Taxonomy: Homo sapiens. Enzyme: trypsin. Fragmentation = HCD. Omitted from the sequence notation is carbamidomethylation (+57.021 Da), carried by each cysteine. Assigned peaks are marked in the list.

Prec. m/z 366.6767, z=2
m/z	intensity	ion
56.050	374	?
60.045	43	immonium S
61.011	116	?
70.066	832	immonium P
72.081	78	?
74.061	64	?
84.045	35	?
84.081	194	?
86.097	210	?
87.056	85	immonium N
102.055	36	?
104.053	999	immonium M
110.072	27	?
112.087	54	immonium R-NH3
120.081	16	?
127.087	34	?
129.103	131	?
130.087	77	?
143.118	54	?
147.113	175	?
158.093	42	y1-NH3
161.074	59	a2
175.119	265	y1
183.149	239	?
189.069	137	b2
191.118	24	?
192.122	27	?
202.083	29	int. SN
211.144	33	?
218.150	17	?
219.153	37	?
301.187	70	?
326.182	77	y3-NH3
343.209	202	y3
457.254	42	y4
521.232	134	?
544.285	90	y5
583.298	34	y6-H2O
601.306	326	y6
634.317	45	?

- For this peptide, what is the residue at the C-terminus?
  Arginine [R].

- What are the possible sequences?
  MGSNPAR
Assignment confidence: high
Alternatives: none found

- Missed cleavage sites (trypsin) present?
  No.

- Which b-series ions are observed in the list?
  b2.

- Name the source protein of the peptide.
  Elongation factor G, mitochondrial (GFM1, Q96RP9), residues 179 to 185.